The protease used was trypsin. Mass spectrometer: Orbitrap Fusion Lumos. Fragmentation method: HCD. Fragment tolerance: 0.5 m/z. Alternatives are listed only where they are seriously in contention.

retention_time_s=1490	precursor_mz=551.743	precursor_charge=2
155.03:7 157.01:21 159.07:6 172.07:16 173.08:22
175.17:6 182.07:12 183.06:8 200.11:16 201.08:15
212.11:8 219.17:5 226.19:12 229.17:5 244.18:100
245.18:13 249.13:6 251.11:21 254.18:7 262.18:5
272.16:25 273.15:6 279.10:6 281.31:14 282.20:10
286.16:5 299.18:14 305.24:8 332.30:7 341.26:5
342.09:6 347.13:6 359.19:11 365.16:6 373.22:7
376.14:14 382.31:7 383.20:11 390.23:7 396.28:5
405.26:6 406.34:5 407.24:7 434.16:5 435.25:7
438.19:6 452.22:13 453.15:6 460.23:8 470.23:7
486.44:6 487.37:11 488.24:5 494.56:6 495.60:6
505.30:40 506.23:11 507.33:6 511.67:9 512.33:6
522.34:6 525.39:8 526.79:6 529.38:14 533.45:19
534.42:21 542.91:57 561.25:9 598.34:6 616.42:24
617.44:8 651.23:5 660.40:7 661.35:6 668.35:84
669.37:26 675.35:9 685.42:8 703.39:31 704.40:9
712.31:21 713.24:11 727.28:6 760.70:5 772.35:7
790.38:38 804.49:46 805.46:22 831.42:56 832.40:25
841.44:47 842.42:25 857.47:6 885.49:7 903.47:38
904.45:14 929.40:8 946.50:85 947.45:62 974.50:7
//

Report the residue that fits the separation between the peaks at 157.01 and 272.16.
Observed 115.15, residue mass 115.03, matched to aspartate (D).

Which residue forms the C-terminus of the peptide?
Arginine (R).

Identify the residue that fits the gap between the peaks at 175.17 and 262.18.
The gap amounts to 87.01; the matching residue is serine (S) at residue mass 87.03.

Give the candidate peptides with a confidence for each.
1. GVDYYENSR, confident, 99%

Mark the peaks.
- y1, 175.17
- y2, 262.18
- y3, 376.14
- y4, 505.30
- y5, 668.35
- y6, 831.42
- y7, 946.50
- b2, 157.01
- b3, 272.16
- b4, 435.25
- b5, 598.34
- b6, 727.28
- b7, 841.44
- y3-17, 359.19
- y7-17, 929.40
- b3-18, 254.18
- a3, 244.18
- prec-18^2, 542.91
- y4 iso1, 506.23
- y5 iso1, 669.37
- y6 iso1, 832.40
- b7 iso1, 842.42
- y7 iso1, 947.45

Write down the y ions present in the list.
y1, y2, y3, y4, y5, y6 and y7.